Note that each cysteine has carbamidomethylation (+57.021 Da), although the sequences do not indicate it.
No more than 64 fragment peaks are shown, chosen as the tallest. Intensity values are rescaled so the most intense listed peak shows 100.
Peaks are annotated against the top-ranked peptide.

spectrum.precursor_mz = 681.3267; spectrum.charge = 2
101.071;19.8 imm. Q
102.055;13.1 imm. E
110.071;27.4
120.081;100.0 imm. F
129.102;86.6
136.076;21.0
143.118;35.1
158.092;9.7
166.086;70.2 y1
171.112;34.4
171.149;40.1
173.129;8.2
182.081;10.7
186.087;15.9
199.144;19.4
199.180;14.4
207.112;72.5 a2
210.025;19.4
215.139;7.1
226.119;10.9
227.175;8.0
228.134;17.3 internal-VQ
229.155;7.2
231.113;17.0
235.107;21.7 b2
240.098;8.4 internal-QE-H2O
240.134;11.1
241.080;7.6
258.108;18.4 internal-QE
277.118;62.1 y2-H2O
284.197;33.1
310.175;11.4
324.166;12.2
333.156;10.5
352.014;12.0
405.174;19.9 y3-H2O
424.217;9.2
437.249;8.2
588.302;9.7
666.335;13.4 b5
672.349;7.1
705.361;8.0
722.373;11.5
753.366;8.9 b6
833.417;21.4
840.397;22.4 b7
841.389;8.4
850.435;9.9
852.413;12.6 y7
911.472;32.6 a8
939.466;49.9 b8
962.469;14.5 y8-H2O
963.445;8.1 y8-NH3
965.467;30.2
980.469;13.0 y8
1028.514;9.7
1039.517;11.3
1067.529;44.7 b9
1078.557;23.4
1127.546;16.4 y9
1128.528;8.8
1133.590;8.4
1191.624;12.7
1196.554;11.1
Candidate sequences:
- SFFQRSSVQEF | very strong
PTMs: none | Elemental formula: C62H88N16O19 | Theoretical neutral mass: 1360.6412 Da | Matched intensity: 49% | Bond coverage: 9 of 10 | From protein: Synaptobrevin homolog YKT6 (YKT6, O15498) | Protein positions: 29-39 | Taxon: Homo sapiens

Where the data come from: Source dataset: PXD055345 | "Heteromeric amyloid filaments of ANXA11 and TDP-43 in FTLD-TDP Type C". Species: Homo sapiens. Sample details: material: prefrontal cortex, sarkosyl-insoluble filament extract; clinical group: FTLD-TDP type C; extract: sarkosyl-insoluble, chymotrypsin digest; fraction: 4. Protein cleavage by chymotrypsin. Acquisition details: instrument Q Exactive Plus, fragmentation HCD.